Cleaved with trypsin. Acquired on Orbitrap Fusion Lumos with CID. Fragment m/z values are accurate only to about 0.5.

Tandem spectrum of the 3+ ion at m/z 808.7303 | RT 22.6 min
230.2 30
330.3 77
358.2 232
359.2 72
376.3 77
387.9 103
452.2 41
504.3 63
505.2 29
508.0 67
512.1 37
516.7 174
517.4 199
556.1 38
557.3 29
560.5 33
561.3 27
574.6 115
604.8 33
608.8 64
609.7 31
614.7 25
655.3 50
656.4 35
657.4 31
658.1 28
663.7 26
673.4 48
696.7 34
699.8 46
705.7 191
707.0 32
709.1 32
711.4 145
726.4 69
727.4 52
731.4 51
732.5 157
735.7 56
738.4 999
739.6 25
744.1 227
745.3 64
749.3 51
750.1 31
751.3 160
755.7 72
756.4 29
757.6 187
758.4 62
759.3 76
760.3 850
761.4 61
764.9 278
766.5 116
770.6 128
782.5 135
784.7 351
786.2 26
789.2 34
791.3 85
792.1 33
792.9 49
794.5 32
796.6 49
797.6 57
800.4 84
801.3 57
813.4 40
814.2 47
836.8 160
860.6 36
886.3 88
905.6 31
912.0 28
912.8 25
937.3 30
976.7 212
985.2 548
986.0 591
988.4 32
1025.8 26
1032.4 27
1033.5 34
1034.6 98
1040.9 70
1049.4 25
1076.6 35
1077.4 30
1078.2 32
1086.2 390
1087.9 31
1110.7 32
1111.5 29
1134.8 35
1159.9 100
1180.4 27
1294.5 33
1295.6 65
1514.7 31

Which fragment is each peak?
y1 376.3, y2 504.3, y4^2 387.9, y6^2 516.7, y7^2 574.6, y10 1514.7, b1 358.2, b4 655.3, b5 726.4, b6 813.4, b9 1110.7, y8-H3PO4^2 608.8, y9-H3PO4^2 673.4, y13-H3PO4^2 836.8, b15-H3PO4^2 912.0, a1 330.3, y14-H3PO4^2 or y5-NH3 886.3, y16-H3PO4^2 or y15^2 985.2

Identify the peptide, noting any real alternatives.
(tmt)-QPTVASPAES(ph)DEENRQK(tmt) [98%]

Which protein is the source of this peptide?
DNA-binding protein SATB1 (SATB1, Q01826), residues 628 to 644.

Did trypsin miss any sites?
1 missed: after R15.

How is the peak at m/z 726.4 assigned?
It is b5 at m/z 726.4: the first 5 residues (QPTVA), charge 1+.